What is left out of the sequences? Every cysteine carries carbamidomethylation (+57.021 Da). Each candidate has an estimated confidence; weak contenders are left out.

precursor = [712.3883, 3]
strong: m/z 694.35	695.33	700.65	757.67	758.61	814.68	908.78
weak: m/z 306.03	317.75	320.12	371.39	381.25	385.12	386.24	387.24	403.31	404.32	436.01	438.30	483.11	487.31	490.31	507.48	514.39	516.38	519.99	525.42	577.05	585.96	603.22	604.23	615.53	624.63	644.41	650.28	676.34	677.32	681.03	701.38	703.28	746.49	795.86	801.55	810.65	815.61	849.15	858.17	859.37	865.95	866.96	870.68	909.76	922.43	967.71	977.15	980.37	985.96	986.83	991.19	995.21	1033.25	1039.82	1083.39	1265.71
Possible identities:
  (+27.99)-YQSTLQFAANLLLQIQQK, probability 0.45
  YQS(+27.99)TLQFAANLLLQIQQK, probability 0.20
  YQST(+27.99)LQFAANLLLQIQQK, probability 0.15
The doubt is over which residue is modified.
Measured neutral mass: 2134.143 Da
Peak identities (first sequence): 320.12 = b2, 403.31 = y3, 490.31 = b4-H2O, 516.38 = y4, 519.99 = b9++, 604.23 = b5-NH3, 624.63 = b11-H2O++, 644.41 = y5, 681.03 = b12-H2O++, 694.35 = y12++, 746.49 = b13++, 757.67 = y6, 810.65 = b14++, 814.68 = y14++, 858.17 = b15-H2O++, 870.68 = y7, 908.78 = y16++, 995.21 = b17++, 1265.71 = b11

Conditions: The sample derives from Arabidopsis thaliana. Protease for the digest: trypsin. The experiment used LTQ Orbitrap Velos as its mass spectrometer. Fragment m/z values are accurate only to about 0.5.